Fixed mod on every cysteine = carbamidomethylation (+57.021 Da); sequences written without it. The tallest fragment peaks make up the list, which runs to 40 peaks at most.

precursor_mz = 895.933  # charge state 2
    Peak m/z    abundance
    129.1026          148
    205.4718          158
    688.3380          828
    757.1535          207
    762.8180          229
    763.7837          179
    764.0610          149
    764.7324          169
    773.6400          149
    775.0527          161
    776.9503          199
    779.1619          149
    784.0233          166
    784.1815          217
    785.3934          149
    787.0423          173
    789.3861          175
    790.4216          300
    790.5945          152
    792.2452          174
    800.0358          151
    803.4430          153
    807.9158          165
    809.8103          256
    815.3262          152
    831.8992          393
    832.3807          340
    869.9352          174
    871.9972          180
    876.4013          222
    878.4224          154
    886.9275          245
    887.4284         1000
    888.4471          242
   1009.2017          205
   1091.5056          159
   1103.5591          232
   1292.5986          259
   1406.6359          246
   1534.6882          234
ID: KKQNSNSQSTPGSSGQR [fairly high]
Chemical formula: C69H119N27O29
Precursor neutral mass: 1789.851 Da
Peaks accounted for:
  688.3380 y7
  789.3861 y8
  876.4013 y9
  1091.5056 y11
  1292.5986 y13
  1406.6359 y14
  1534.6882 y15
  831.8992 y16^2+
  1103.5591 b10
  886.9275 parent-18^2+
  887.4284 parent-17^2+

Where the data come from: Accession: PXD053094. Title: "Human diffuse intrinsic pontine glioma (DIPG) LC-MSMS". Organism: Homo sapiens. The sample: material: anti-Flag immunoprecipitate from whole-cell lysate; extract: Flag affinity pull-down, SDS-PAGE gel bands. Proteins were digested with trypsin. Instrument and fragmentation method: Q Exactive HF, HCD.